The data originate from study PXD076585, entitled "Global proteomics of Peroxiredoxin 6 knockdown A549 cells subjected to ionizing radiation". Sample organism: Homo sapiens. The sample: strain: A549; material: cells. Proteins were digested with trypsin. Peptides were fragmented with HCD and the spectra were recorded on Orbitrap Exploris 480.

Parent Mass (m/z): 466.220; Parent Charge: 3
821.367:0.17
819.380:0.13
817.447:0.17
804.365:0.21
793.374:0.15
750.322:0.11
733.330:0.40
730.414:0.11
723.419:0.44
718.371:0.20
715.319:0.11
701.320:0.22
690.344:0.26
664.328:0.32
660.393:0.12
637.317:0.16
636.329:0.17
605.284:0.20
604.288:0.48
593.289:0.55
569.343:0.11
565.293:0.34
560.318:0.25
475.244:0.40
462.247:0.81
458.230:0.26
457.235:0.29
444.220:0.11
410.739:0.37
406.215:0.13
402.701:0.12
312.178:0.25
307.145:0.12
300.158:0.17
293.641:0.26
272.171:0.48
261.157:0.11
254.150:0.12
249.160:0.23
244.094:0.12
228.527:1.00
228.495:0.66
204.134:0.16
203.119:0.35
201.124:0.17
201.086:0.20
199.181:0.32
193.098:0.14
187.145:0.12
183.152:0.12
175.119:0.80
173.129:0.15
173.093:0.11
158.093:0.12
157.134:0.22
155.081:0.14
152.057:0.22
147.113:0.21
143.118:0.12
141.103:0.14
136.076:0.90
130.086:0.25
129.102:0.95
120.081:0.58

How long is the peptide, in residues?
11 residues.

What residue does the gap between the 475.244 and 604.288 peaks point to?
Observed difference: 129.044. Matching residue: glutamate (E). Residue mass: 129.043.

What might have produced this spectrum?
#1 RTFGMAEEYHR (very high)

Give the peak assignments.
120.081 is Imm-F, 136.076 is Imm-Y, 158.093 is y1-17, 175.119 is y1, 203.119 is b3(2+), 293.641 is y4-18(2+), 312.178 is y2, 457.235 is y3-18, 462.247 is b4, 475.244 is y3, 565.293 is a5, 593.289 is b5, 604.288 is y4, 636.329 is a6, 664.328 is b6, 715.319 is y5-18, 733.330 is y5, 793.374 is b7, 804.365 is y6

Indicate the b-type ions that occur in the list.
b3, b4, b5, b6 and b7.